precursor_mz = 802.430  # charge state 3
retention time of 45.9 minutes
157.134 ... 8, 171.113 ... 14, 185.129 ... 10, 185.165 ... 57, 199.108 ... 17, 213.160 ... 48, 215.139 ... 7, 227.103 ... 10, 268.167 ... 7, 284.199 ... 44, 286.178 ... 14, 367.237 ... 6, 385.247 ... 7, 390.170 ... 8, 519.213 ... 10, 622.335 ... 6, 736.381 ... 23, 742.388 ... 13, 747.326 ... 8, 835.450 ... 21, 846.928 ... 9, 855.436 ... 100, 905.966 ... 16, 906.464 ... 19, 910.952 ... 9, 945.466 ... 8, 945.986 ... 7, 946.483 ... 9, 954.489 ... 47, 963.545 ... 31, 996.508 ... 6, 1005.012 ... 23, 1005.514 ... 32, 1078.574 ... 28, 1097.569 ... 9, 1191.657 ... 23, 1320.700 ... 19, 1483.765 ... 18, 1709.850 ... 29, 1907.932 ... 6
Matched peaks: 622.335 y5, 736.381 y6, 835.450 y7, 963.545 y8, 1078.574 y9, 1191.657 y10, 1320.700 y11, 1483.765 y12, 742.388 y12++, 1709.850 y14, 855.436 y14++, 905.966 y15++, 954.489 y16++, 1005.012 y17++, 213.160 b2, 284.199 b3, 846.928 y14-NH3++, 996.508 y17-NH3++, 185.165 a2, 157.134 int. AL-CO, 171.113 int. VA, 185.129 int. AL, 199.108 int. TP, 215.139 int. LT, 227.103 int. PE, 268.167 int. ALT-H2O, 286.178 int. ALT, 385.247 int. VALT, 390.170 int. PEY, 519.213 int. PEYE, 747.326 int. PEYELD, 906.464 y15++ isotope, 1005.514 y17++ isotope
Peptide candidates:
1. LVALTPTPEYELDKVNNGLYR [firm]
PTMs: none; Chemical formula: C109H173N27O34; Calculated monoisotopic mass: 2404.2638 Da; Share of listed intensity explained: 93%; Bond coverage: 14 of 20; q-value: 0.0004; Observed mass: 2404.268 Da

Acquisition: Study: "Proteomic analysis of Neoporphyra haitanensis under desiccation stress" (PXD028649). The origin of the sample is Pyropia haitanensis. Sample conditions: material: thalli; treatment: desiccation to 5% relative water content. Peptides were produced with trypsin as the protease. Setup: Orbitrap Fusion Lumos, HCD.